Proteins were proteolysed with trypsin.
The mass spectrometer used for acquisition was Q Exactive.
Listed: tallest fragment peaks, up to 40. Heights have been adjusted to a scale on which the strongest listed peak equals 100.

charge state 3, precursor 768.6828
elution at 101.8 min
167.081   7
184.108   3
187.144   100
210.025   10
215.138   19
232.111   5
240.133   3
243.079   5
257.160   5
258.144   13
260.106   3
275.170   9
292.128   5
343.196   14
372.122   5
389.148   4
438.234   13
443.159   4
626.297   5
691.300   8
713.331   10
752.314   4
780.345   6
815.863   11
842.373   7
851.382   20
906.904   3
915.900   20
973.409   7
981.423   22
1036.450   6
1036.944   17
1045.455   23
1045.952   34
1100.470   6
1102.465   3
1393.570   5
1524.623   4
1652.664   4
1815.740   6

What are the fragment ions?
275.170 is y2 | 438.234 is y3 | 626.297 is y5 | 713.331 is y6 | 842.373 is y7 | 973.409 is y8 | 1102.465 is y9 | 780.345 is y13++ | 815.863 is y14++ | 851.382 is y15++ | 915.900 is y16++ | 981.423 is y17++ | 1045.455 is y18++ | 215.138 is b2 | 343.196 is b3 | 257.160 is y2-H2O | 258.144 is y2-NH3 | 906.904 is y16-H2O++ | 1036.450 is y18-H2O++ | 1036.944 is y18-NH3++ | 187.144 is a2 | 232.111 is int(QM-CO) | 260.106 is int(QM) | 292.128 is int(YQ) | 389.148 is int(QME) | 1045.952 is y18++ isotope

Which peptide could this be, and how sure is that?
TIQMEAAARTEEMESGMYQK (secure)

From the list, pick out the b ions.
b2 and b3.

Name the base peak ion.
It is a2 at m/z 187.144: the first 2 residues (TI), charge 1+, minus CO.

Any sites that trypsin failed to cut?
1 found, after R9.